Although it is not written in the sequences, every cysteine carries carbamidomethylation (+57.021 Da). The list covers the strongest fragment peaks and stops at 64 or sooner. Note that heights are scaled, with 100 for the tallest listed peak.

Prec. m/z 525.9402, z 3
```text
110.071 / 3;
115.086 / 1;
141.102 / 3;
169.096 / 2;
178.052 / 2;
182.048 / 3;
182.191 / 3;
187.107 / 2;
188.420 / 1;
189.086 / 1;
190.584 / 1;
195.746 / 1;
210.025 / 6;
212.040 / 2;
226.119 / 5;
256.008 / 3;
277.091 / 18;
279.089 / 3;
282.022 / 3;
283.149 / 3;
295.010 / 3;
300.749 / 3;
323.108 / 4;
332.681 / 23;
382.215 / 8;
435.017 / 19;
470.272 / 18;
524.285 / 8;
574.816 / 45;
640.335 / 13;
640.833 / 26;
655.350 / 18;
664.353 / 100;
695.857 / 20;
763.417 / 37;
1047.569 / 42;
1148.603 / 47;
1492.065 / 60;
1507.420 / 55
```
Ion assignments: 110.071 (H immonium) | 141.102 (a2) | 169.096 (b2) | 226.119 (int(PQ)) | 332.681 (y6++) | 382.215 (y7++) | 470.272 (y4) | 524.285 (y11++) | 574.816 (y12++) | 640.335 (y13++) | 664.353 (y6) | 695.857 (y14-NH3++) | 763.417 (y7) | 1047.569 (y11) | 1148.603 (y12)
Match: APQMTGGGIVHGPTPR
Assignment confidence: 90%
Theoretical neutral mass: 1574.7987 Da
Error: +0.0 ppm
Matched intensity: 61%
Bond coverage: 7 of 15
From protein: Large ribosomal subunit protein uL4 (rplD, A0AAI8ZK86)
Species: Clavibacter nebraskensis

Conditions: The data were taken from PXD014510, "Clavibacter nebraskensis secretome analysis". Source organism: Clavibacter nebraskensis NCPPB 2581. Cells removed by centrifugation and filtration; filtrate concentrated (10 kDa), TCA-acetone precipitation, reduction, alkylation, dialysis, trypsin digestion, C18 desalting; nanoLC (C18, 120 min gradient) Q Exactive. Conditions of this sample: material: bacterial secretome; strain: DOAB232 (weakly aggressive); medium: tomato xylem sap (non-host). Protease for the digest: trypsin. MS used: Q Exactive.